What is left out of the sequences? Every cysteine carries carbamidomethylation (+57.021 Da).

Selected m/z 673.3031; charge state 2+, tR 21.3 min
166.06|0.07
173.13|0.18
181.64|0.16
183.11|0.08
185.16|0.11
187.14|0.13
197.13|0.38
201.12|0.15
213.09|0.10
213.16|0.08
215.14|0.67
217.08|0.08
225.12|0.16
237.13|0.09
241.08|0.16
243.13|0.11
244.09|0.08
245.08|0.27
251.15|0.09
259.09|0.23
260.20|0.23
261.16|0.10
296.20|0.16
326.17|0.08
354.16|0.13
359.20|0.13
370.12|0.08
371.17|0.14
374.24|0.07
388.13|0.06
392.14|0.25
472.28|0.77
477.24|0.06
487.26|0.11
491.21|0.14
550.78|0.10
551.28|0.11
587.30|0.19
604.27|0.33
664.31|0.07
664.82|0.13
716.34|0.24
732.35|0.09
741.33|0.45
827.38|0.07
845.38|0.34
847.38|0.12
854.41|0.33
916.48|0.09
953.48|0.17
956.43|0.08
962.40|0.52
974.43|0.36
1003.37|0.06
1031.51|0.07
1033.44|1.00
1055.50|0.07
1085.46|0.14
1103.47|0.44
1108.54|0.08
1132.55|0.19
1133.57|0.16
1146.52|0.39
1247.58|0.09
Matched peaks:
260.20	y2
472.28	y4
587.30	y5
716.34	y6
845.38	y7
974.43	y8
1103.47	y9
243.13	b2
827.38	y7-H2O
1085.46	y9-H2O
225.12	b2-H2O
354.16	b3-H2O
215.14	a2
326.17	internal PDL
370.12	internal EEE-H2O
388.13	internal EEE
Plausible peptides:
1) EIEEEEDPDLK - very high
Intensity explained: 33%; Backbone bonds with an ion: 7 of 10; Species: Saccharomyces cerevisiae; Observed mass: 1344.592 Da; Termini: one end was not made by the enzyme; Order not fixed by the main ion series: E1-I2, P8-D9, L10-K11

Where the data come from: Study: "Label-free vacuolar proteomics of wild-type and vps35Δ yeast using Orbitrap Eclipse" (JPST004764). Sample source (organism): Saccharomyces cerevisiae. Experimental condition: strain: BY4741; material: isolated vacuoles; genotype: vps35 deletion; time: stationary phase. Protein cleavage by trypsin. Note that the data were acquired on Orbitrap Eclipse with HCD fragmentation.